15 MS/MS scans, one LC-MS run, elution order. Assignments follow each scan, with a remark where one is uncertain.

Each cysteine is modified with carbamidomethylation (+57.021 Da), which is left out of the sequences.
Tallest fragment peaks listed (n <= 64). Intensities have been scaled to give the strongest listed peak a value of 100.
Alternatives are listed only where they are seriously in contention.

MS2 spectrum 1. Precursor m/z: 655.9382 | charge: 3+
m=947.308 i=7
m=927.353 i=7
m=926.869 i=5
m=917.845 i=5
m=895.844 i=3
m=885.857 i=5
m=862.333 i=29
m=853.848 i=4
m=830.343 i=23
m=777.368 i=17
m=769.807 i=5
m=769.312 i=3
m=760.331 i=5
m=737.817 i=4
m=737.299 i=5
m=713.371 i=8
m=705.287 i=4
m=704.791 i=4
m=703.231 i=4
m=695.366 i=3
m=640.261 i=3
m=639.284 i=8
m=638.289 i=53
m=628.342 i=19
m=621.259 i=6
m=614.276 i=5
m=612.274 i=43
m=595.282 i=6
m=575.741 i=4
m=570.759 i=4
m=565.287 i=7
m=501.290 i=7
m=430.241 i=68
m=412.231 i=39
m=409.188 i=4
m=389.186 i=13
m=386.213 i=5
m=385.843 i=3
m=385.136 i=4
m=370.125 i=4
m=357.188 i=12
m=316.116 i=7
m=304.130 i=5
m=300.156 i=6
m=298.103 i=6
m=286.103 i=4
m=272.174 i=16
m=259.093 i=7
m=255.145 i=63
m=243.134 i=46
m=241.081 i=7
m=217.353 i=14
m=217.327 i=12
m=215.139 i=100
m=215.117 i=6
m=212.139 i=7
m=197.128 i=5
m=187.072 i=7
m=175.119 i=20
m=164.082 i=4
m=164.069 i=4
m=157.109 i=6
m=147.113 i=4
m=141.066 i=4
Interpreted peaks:
175.119  y1 +R
409.188  y3 +SM[Oxidation]
565.287  y4 +R
777.368  y6 +PD
389.186  y6^2
575.741  y9^2 +EED
640.261  y10^2 +E
704.791  y11^2 +E
769.312  y12^2 +E
862.333  y14^2 +GE
926.869  y15^2 +E
243.134  b2 +LE
300.156  b3 +G
157.109  y1-H2O
501.290  y4-CH4SO
713.371  y6-CH4SO
760.331  y6-NH3
357.188  y6-CH4SO^2
830.343  y14-CH4SO^2
917.845  y15-H2O^2
927.353  b8-H2O
215.139  a2
298.103  EGE-H2O internal
316.116  EGE internal
705.287  y11^2 iso1
769.807  y12^2 iso1
Putative IDs: {"LEGEEEEEEDPDRSM[Oxidation]R": "confident, 99%"}
Theoretical neutral mass: 1964.7905 Da; Intensity explained: 43%; From protein: Chromogranin-A (CHGA, P05059); Location: 350-365

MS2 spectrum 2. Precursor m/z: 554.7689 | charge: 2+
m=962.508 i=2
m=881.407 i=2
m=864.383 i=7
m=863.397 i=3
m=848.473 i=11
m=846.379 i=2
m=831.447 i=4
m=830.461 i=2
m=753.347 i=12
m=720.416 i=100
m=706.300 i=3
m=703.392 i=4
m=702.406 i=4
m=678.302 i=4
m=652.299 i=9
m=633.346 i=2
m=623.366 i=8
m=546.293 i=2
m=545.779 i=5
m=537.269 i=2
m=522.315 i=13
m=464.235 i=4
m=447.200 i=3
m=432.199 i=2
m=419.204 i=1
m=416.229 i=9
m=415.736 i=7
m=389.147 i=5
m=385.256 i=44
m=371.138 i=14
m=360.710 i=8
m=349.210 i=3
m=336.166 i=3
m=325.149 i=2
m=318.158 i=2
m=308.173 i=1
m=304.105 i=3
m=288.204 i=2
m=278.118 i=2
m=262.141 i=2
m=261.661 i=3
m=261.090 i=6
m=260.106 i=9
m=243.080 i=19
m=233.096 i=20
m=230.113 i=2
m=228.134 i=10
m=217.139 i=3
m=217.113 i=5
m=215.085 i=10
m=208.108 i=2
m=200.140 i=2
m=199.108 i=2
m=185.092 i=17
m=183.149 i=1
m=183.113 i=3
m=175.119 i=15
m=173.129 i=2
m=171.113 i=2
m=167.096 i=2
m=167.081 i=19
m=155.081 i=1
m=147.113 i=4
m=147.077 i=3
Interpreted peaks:
147.113  y1 +K
349.210  y3 +TT
464.235  y4 +D
652.299  y6 +GM
753.347  y7 +T
881.407  y8 +Q
228.134  b3 +GAV
863.397  y8-H2O
864.383  y8-NH3
432.199  y8-H2O^2
200.140  a3
Putative IDs: {"GAVQTGMDTTK": "fairly confident, 90%"}
Theoretical neutral mass: 1107.5230 Da; Intensity explained: 12%; From protein: Perilipin-4 (PLIN4, A0A3Q1LS93)

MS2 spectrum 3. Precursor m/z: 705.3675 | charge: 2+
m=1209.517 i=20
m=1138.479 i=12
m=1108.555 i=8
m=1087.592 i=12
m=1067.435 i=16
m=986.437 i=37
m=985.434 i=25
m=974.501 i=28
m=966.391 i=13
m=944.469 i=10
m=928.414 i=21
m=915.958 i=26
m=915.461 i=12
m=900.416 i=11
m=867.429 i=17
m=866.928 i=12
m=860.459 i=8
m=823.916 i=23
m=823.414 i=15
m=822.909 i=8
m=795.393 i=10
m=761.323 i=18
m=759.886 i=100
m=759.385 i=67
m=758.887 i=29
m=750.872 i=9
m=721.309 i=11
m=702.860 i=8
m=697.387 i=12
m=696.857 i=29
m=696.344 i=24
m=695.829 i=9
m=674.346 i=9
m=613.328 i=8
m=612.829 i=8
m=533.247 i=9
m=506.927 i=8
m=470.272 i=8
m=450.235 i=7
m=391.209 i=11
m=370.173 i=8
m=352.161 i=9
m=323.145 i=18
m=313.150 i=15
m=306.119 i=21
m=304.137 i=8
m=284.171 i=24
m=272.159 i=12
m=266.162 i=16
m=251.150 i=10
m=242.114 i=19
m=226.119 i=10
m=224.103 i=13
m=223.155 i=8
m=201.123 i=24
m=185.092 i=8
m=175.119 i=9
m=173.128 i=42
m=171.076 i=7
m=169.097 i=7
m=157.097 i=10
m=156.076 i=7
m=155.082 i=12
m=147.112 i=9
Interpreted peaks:
147.112  y1 +K
284.171  y2 +H
470.272  y4 +SV
697.387  y6 +VQ
860.459  y7 +Y
974.501  y8 +N
1087.592  y9 +I
612.829  y10^2 +H
323.145  b3 +QGH
266.162  y2-H2O
306.119  b3-NH3
533.247  b5-NH3
1108.555  b10-H2O
696.857  precursor-NH3^2
613.328  y10^2 iso1
Putative IDs: {"QGHINYVQSVHK": "confident, 99%"}
Theoretical neutral mass: 1408.7211 Da; Intensity explained: 21%; From protein: FRAS1-related extracellular matrix protein 2 (FREM2, F1MFH3); Location: 1143-1154

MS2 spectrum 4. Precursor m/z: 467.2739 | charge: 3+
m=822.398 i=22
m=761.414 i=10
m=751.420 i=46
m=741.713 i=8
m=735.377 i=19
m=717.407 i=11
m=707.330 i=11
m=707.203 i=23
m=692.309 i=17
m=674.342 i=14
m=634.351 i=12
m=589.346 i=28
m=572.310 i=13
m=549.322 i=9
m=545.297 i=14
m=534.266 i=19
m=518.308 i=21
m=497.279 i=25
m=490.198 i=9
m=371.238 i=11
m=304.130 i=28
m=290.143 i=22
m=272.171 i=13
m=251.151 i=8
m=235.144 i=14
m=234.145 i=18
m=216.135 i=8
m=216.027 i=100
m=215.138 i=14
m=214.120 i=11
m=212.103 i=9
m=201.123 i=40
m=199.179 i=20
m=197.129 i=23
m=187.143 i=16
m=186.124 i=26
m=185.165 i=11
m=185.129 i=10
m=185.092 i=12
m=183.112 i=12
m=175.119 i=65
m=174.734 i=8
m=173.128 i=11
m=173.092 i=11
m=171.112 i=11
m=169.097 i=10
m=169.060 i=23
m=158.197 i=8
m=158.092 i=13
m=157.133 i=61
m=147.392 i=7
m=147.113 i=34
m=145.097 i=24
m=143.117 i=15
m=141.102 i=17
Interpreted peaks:
175.119  y1 +R
272.171  y2 +P
371.238  y3 +V
186.124  y3^2
518.308  y4 +F
589.346  y5 +A
717.407  y6 +Q
158.092  y1-NH3
Putative IDs: {"IKKDPTQAFVPR": "confident, 99%"}
Theoretical neutral mass: 1398.7983 Da; Intensity explained: 17%; From protein: Glycogen phosphorylase, brain form (PYGB, Q3B7M9); Location: 591-602

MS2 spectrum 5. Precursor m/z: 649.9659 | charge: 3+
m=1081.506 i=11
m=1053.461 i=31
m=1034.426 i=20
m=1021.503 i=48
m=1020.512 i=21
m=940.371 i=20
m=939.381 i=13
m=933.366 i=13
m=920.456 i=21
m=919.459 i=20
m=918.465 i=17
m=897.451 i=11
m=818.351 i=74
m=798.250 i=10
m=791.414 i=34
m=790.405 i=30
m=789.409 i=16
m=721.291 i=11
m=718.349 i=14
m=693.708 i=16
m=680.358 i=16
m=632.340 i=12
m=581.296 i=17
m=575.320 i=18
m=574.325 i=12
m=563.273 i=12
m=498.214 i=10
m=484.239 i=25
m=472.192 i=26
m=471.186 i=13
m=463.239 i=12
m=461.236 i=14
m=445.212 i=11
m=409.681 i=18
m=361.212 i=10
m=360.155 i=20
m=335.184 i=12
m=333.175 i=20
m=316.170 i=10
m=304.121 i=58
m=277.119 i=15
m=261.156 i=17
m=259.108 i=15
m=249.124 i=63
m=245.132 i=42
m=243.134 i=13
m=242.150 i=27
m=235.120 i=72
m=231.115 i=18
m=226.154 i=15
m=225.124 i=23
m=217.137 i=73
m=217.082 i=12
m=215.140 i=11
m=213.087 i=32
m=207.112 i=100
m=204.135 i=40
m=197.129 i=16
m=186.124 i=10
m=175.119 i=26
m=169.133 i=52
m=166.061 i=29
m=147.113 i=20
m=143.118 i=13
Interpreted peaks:
147.113  y1 +K
261.156  y2 +N
721.291  y6
818.351  y7 +P
409.681  y7^2
933.366  y8 +D
1034.426  y9 +T
718.349  b6
897.451  b8-NH3
207.112  a2
Putative IDs: {"SFPKEEPVTDPDESENK": "fairly confident, 90%"}
Theoretical neutral mass: 1946.8745 Da; Intensity explained: 19%; From protein: Nucleolar protein 56 (NOP56, Q3SZ63); Location: 536-552

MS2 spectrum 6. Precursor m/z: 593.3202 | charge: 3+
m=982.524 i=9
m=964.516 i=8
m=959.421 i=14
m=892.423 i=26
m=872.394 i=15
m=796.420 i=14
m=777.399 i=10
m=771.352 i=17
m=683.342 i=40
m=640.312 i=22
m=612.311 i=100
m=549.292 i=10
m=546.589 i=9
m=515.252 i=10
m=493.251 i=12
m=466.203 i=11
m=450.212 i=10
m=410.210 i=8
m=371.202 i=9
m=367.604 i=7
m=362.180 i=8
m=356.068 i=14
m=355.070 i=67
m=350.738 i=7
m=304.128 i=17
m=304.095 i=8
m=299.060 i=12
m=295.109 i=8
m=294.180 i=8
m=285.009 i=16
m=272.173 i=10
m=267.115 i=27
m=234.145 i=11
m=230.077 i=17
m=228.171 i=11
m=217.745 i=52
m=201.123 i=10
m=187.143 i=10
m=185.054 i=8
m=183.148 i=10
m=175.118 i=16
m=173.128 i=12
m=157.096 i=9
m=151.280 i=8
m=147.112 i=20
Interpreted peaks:
147.112  y1 +K
234.145  y2 +S
371.202  y3 +H
515.252  y5 +SG
612.311  y6 +P
683.342  y7 +A
796.420  y8 +L
228.171  b2 +VK
982.524  b10
410.210  y4-H2O
777.399  b8-NH3
964.516  b10-H2O
466.203  PSGHS internal
Putative IDs: {"VKLDSPPGTSLAPSGHSK": "fairly confident, 90%"}
Theoretical neutral mass: 1776.9370 Da; Intensity explained: 35%

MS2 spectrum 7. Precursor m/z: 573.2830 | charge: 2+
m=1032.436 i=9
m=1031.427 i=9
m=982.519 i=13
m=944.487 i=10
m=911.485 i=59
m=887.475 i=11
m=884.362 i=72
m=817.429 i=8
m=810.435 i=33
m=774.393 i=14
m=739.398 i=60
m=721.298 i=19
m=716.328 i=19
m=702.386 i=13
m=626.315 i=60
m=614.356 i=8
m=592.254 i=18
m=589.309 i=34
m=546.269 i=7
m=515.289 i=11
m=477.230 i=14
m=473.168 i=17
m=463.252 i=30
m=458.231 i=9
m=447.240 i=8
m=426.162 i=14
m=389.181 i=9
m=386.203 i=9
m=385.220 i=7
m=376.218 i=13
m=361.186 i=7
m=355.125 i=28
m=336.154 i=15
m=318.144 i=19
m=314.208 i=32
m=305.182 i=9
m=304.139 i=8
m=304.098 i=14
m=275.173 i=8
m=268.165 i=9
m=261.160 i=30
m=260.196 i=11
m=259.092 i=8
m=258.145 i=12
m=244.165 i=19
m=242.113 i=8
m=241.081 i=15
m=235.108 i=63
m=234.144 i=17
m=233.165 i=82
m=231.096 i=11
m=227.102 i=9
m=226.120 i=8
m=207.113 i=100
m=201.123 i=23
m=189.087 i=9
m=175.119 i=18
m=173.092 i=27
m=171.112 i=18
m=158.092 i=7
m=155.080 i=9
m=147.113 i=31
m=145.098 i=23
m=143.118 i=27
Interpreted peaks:
147.113  y1 +K
275.173  y2 +Q
589.309  y4 +WQ
702.386  y5 +I
887.475  y7 +NA
259.092  b2 +EE
258.145  y2-NH3
385.220  y3-H2O
386.203  y3-NH3
241.081  b2-H2O
355.125  b3-H2O
426.162  b4-H2O
231.096  a2
Putative IDs: {"EENAIWQQK": "fairly confident, 90%"}
Theoretical neutral mass: 1144.5513 Da; Intensity explained: 15%; From protein: Golgin A2 (GOLGA2, A0A3Q1LTM9); Location: 435-443
Probable second peptide in the scan: YATALYSAASK/2 at m/z 573.30, with y2 234.144, b2 235.108, y3 305.182, b3 336.154, y4 376.218, y5 463.252, y6 626.315, y7 739.398, y8 810.435, y9 911.485, y10 982.519

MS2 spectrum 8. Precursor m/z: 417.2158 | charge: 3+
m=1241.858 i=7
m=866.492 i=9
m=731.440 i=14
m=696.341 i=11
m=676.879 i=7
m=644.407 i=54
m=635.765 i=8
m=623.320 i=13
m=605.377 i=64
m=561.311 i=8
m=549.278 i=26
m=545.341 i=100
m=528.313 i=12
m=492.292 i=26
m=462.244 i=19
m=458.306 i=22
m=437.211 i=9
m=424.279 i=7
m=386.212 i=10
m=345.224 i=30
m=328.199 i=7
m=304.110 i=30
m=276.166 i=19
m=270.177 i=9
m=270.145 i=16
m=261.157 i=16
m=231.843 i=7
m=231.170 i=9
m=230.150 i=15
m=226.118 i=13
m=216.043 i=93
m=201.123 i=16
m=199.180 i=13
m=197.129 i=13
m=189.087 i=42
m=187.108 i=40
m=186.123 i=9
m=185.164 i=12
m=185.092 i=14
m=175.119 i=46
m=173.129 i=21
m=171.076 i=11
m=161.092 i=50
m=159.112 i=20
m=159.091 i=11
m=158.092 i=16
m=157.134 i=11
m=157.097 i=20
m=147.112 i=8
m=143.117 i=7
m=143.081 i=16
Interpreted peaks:
175.119  y1 +R
276.166  y2 +T
462.244  y3 +W
549.278  y4 +S
696.341  y5 +F
186.123  b2 +GK
158.092  y1-NH3
159.091  immonium W
Putative IDs: {"GKPSPSFSWTR": "fairly confident, 90%"}
Theoretical neutral mass: 1248.6251 Da; Intensity explained: 14%; From protein: Neuronal cell adhesion molecule (NRCAM, A0A3Q1M3L7); Location: 66-76
Probable second peptide in the scan: TSVSIGLR/2 at m/z 416.75, with b2 189.087, y3 345.224, y4 458.306, y5 545.341, y6 644.407, y7 731.440

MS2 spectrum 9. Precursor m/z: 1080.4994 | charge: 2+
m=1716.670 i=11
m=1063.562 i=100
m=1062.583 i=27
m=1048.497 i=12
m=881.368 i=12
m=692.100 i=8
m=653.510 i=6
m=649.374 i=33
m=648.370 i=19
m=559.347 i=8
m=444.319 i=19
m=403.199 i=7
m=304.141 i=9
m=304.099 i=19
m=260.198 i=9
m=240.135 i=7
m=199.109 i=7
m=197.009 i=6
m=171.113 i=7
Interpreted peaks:
260.198  y2 +LK
444.319  y4 +AL
559.347  y5 +D
881.368  b7
1716.670  b14
1048.497  precursor-CH4SO^2
Putative IDs: {"[Gln->pyro-Glu]-QTYDKFDTNM[Oxidation]RSDDALLK": "tentative, 60%", "another sequence or form": "tentative, 40%"}

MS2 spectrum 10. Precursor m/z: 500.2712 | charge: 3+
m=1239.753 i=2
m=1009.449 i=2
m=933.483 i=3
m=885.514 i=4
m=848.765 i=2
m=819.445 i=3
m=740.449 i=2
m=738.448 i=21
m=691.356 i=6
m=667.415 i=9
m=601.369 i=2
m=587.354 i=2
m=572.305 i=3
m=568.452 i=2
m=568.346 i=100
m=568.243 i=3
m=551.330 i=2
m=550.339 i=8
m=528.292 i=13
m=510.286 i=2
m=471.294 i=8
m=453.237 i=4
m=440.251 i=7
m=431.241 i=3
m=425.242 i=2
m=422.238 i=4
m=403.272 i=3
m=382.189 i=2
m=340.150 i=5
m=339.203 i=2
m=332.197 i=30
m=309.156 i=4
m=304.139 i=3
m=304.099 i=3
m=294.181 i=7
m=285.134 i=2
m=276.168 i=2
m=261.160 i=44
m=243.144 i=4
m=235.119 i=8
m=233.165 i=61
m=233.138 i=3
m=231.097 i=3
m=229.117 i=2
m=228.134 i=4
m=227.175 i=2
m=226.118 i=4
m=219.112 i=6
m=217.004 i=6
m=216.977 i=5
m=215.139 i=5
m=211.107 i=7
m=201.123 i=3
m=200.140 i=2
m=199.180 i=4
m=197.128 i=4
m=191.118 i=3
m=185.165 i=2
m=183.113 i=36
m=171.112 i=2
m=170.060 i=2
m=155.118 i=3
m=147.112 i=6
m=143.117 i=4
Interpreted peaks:
147.112  y1 +K
294.181  y2 +F
431.241  y3 +H
528.292  y4 +P
691.356  y5 +Y
819.445  y6 +K
211.107  b2 +[Gln->pyro-Glu]-QV
340.150  b3 +E
453.237  b4 +I
276.168  y2-H2O
183.113  a2
425.242  a4
Putative IDs: {"[Gln->pyro-Glu]-QVEILNKYPHFK": "confident, 99%"}
Theoretical neutral mass: 1497.7980 Da; Intensity explained: 18%; From protein: Epoxide hydrolase 1 (EPHX1, A0A3Q1M9R4); Location: 165-176
Probable second peptide in the scan: LFAVPPNLK/2 at m/z 499.81, with b2 261.160, b3 332.197, y4 471.294, y5 568.346, y6 667.415, y7 738.448, y8 885.514

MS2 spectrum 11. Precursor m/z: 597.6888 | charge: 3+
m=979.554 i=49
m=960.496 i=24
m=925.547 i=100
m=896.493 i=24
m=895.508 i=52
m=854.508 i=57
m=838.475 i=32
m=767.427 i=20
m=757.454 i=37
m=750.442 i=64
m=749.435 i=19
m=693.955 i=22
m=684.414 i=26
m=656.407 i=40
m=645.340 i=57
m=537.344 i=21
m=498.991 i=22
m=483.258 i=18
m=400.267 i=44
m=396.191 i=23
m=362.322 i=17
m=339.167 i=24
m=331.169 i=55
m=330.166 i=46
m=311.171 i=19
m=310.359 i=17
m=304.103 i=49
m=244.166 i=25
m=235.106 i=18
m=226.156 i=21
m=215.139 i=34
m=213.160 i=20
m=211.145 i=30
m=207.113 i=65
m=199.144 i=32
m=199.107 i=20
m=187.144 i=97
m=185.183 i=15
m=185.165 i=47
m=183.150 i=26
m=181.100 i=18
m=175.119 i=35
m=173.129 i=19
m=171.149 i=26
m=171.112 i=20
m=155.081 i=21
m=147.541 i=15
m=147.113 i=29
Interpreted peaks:
147.113  y1 +K
244.166  y2 +P
656.407  y7
757.454  y8 +T
854.508  y9 +P
684.414  b7
838.475  b9 +PG
226.156  y2-H2O
Putative IDs: {"FPGIGVLPGVPTGAGVKPK": "fairly confident, 90%"}
Theoretical neutral mass: 1790.0454 Da; Intensity explained: 17%; From protein: Elastin (ELN, P04985); Location: 171-189

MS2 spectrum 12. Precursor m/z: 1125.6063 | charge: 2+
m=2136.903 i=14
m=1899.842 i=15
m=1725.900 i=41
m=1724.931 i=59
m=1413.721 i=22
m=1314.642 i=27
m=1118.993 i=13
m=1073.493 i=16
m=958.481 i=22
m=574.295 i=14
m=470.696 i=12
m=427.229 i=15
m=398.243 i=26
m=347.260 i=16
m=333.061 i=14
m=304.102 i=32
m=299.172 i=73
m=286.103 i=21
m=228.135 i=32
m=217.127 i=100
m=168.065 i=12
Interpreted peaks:
574.295  y5
958.481  y9
1314.642  y12 +LQD
1413.721  y13 +V
1724.931  y16 +PTL
228.135  b2 +VQ
299.172  b3 +A
398.243  b4 +V
427.229  QAVQ internal
Putative IDs: {"VQAVQPTLVLQDGDVINLGDR": "fairly confident, 90%"}
Theoretical neutral mass: 2249.2016 Da; Intensity explained: 49%; From protein: Acyl-coenzyme A thioesterase MBLAC2 (MBLAC2, A5PJT0); Location: 140-160

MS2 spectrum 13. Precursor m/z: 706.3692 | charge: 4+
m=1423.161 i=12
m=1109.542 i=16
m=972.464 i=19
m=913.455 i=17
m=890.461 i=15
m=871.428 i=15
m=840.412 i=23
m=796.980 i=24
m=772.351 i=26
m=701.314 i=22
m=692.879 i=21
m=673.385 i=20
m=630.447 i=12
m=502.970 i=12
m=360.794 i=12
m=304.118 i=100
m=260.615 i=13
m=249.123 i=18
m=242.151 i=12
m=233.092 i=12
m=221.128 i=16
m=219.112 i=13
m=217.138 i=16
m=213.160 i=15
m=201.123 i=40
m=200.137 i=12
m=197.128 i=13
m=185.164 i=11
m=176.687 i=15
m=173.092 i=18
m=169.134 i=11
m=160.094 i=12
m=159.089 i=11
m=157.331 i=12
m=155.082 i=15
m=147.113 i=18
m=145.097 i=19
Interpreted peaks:
701.314  y6
772.351  y7 +A
871.428  y8 +V
972.464  y9 +T
840.412  y16^2
173.092  b2 +TA
155.082  b2-H2O
913.455  b10-H2O
145.097  a2
Putative IDs: {"TATSLAEGLSLVVSPSSIHTVAPENEGR": "fairly confident, 90%"}
Theoretical neutral mass: 2821.4458 Da; Intensity explained: 25%; From protein: Transmembrane protein 43 (TMEM43, A0AAA9S182); Location: 60-87

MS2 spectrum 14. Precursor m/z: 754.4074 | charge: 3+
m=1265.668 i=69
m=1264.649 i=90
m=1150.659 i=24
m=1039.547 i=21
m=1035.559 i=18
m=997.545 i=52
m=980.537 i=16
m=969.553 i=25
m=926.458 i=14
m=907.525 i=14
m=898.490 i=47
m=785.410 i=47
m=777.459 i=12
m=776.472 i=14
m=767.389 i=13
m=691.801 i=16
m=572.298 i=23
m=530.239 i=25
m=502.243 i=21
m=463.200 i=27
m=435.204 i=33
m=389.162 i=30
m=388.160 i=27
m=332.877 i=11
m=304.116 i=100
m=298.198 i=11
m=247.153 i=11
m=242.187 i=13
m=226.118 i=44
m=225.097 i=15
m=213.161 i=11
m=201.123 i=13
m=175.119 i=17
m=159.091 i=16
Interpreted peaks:
926.458  y7
1039.547  y8 +I
1264.649  y10 +PQ
572.298  b5
785.410  b7 +VN
898.490  b8 +L
997.545  b9 +V
767.389  b7-H2O
980.537  b9-NH3
159.091  immonium W
Putative IDs: {"RLAACVNLVPQITSIYEWK": "fairly confident, 90%"}
Theoretical neutral mass: 2260.2038 Da; Intensity explained: 36%; From protein: Protein CutA (CUTA, F1N5T0); Location: 159-177

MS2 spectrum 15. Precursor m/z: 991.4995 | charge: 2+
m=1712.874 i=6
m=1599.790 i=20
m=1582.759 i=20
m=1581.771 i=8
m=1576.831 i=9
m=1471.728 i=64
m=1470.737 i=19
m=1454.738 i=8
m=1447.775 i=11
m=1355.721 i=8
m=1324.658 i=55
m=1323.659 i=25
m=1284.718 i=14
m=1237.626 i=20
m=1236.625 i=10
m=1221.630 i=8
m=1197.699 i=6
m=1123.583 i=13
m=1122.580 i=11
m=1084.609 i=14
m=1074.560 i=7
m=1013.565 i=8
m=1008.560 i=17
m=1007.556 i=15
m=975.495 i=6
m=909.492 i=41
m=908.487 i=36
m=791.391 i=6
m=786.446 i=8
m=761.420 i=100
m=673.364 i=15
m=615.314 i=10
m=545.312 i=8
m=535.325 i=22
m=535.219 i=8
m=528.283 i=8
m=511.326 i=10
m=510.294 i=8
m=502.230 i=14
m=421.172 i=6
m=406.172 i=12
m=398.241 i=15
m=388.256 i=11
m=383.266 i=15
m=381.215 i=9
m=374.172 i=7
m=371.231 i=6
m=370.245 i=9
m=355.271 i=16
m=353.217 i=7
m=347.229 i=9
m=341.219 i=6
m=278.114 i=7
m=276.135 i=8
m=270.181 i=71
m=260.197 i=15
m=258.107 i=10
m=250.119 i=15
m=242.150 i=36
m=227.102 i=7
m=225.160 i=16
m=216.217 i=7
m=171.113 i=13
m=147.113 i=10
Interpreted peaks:
147.113  y1 +K
260.197  y2 +L
347.229  y3 +S
510.294  y4 +Y
673.364  y5 +Y
786.446  y6 +I
1013.565  y8 +NI
1084.609  y9 +A
1197.699  y10 +L
1284.718  y11 +S
1447.775  y12 +Y
1576.831  y13 +E
278.114  b2 +NY
406.172  b3 +Q
535.219  b4 +E
250.119  a2
Putative IDs: {"NYQEYSLANIIYYSLK": "confident, 99%"}
Theoretical neutral mass: 1980.9833 Da; Intensity explained: 16%; From protein: ATP synthase F(1) complex subunit gamma, mitochondrial (ATP5F1C, P05631); Location: 228-243
Probable second peptide in the scan: IGVLQFSNDVFPEFQLK/2 at m/z 991.02, with b2 171.113, b3 270.181, b4 383.266, y3 388.256, b5 511.326, y4 535.325, y6 761.420, y7 908.487, y8 1007.556, y9 1122.580, y10 1236.625, y11 1323.659, y12 1470.737

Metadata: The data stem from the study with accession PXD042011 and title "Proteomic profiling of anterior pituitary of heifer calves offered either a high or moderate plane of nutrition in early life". The sample was prepared from Bos taurus. Experimental condition: material: anterior pituitary; time: 21 weeks of age. Protein digestion was performed with trypsin. Tandem mass spectra were obtained on Q Exactive HF by means of HCD fragmentation.